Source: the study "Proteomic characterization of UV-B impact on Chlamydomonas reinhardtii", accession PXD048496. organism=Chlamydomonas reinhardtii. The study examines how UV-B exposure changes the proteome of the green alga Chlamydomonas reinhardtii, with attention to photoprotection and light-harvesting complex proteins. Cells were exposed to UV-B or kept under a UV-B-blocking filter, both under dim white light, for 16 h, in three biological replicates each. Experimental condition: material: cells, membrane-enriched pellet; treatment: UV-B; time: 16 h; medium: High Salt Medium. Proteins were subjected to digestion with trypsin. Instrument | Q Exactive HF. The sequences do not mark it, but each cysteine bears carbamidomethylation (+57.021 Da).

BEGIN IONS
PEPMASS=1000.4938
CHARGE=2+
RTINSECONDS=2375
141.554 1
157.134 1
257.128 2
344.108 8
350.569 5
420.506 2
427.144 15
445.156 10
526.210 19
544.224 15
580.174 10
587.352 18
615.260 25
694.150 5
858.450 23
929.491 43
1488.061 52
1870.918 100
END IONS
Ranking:
  [Formyl]-ADETVAVEEVAAAEPASGKK, probability 0.40
Observed mass: 1998.973 Da
Fragment assignments: 344.108 [b3] | 427.144 [b4-H2O] | 445.156 [b4] | 526.210 [b5-H2O] | 544.224 [b5] | 587.352 [y6] | 615.260 [b6]